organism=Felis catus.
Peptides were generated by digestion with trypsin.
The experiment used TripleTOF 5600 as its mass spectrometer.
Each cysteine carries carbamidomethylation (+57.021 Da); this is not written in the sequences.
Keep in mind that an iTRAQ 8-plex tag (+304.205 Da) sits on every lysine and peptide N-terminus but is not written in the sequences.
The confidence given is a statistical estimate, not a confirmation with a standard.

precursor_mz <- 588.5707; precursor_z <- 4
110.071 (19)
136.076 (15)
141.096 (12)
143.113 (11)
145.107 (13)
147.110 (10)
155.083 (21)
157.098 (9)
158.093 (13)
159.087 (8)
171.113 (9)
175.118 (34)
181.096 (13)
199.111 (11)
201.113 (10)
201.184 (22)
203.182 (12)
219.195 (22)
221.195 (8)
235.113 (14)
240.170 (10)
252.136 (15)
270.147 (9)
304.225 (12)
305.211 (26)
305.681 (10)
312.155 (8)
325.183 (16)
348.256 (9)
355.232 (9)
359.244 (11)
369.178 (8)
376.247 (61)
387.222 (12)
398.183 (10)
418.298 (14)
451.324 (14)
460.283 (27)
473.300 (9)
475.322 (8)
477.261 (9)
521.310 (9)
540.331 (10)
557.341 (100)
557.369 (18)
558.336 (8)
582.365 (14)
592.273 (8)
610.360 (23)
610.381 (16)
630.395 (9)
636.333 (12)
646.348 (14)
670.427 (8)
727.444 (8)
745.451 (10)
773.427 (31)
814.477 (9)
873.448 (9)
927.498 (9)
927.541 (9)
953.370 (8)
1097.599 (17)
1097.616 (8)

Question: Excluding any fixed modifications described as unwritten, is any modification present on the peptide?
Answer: Negative.

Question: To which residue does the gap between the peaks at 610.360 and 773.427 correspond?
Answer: Here the gap is 163.067, a match for tyrosine (Y) with its residue mass of 163.063.

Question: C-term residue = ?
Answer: R = arginine.

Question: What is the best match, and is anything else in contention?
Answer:
1. APHYPGIGPVDESGIPTAIR, confident, 99%

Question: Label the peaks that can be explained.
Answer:
ion	m/z
imm(H)	110.071
imm(Y)	136.076
y1-NH3	158.093
internal GI	171.113
y1	175.118
whole tag	305.211
b3^2+	305.681
internal PVD	312.155
a1	348.256
y3	359.244
internal GPVD	369.178
b1	376.247
b4^2+	387.222
internal PHY	398.183
y4	460.283
b2	473.300
internal PGIGPV	521.310
y5	557.341
a3	582.365
b3	610.360
y6	670.427
y7	727.444
b4	773.427
y8	814.477
b6	927.498
b8	1097.599

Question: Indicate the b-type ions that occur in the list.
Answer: b1, b2, b3, b4, b6 and b8.